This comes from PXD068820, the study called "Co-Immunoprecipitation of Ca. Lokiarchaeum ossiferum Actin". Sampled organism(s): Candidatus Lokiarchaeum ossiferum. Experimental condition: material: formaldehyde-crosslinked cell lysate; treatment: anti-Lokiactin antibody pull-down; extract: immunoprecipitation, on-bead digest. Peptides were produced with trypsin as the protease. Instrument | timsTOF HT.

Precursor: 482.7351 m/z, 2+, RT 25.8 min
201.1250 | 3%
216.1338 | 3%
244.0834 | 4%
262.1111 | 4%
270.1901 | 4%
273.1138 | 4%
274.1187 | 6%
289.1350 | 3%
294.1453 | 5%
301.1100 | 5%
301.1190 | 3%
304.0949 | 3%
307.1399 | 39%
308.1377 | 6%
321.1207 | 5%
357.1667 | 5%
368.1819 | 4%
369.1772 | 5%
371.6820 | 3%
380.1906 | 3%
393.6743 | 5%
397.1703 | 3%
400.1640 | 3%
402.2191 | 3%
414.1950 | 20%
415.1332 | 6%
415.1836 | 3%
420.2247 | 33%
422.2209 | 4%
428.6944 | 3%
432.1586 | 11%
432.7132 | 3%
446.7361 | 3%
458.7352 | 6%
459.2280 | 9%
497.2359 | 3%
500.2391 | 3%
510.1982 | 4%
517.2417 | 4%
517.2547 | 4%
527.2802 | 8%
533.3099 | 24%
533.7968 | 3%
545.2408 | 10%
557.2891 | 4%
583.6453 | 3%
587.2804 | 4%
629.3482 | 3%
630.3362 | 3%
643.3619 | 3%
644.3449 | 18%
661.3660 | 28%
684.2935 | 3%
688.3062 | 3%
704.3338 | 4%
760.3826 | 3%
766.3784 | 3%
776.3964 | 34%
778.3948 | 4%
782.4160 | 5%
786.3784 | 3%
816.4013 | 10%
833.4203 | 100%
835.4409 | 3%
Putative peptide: MGDQIIC[Carbamidomethyl]K, 0.99
Modified residues: carbamidomethylation on C7
Formula: C39H69N11O13S2
Calculated mass: 963.4518 Da
Mass error: +4.0 ppm
Share of listed intensity explained: 66%
Bond coverage: 6 of 7
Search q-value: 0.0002
Protein match: Exosome complex component Rrp4 (rrp4, A0ABY6HS72)
Organism: Candidatus Lokiarchaeum
Neutral mass: 963.456 Da
Order not shown by the fragments: C7-K8
Fragment annotation: y2 = 307.1399, y3 = 420.2247, y4 = 533.3099, y5 = 661.3660, y6 = 776.3964, y7 = 833.4203, b3 = 304.0949, b4 = 432.1586, b5 = 545.2408, y5-NH3 = 644.3449, y6-NH3²⁺ = 380.1906, y7-NH3 = 816.4013, b4-NH3 = 415.1332, a5 = 517.2417, internal IC[Carbamidomethyl] = 274.1187, internal GDQI = 414.1950